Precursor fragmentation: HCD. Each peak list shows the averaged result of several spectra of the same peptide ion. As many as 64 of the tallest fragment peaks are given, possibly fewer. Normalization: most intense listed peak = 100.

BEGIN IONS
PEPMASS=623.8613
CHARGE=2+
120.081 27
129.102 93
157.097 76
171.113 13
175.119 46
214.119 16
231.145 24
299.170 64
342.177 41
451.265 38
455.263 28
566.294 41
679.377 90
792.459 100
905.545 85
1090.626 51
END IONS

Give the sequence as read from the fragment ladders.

The precursor, m/z 623.8613 with charge state 2+, has neutral mass 1245.708 Da.

The y series goes from the C-terminus, and its starting value is water plus a proton (19.018):
y1 175.119: +156.101 = R
y3 451.265: +276.146 = a gap consistent with L/I + Y
y4 566.294: +115.029 = D
y5 679.377: +113.083 = L/I
y6 792.459: +113.082 = L/I
y7 905.545: +113.086 = L/I
y9 1090.626: +185.081 = a gap consistent with A + N, or G + Q
From the last y ion up to MH+: 156.09 = a gap consistent with R, or G + V

b series read N-terminus first; origin at a proton (1.007):
b ion 157.097: +156.090 = a gap consistent with R, or G + V
b ion 214.119: +57.022 = G
b ion 342.177: +128.058 = Q
b ion 455.263: +113.086 = L/I

Result: <156.090>GQLLLD<276.146>R, incomplete where a mass is shown. Read L as L or I.

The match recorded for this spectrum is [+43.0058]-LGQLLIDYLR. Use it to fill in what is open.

156.090 Da is [+43.0058]-L, whose residues add up to 156.090.
276.146 Da is YL, whose residues add up to 276.147.
Whole peptide: calculated 1245.708 Da, measured 1245.708.

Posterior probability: 99%
Ions assigned: 792.459 (y6), 129.102 (a1), 679.377 (y5), 905.545 (y7), 157.097 (b1), 299.170 (internal GQL), 1090.626 (y9), 175.119 (y1), 342.177 (b3), 566.294 (y4), 451.265 (y3), 455.263 (b4), 214.119 (b2)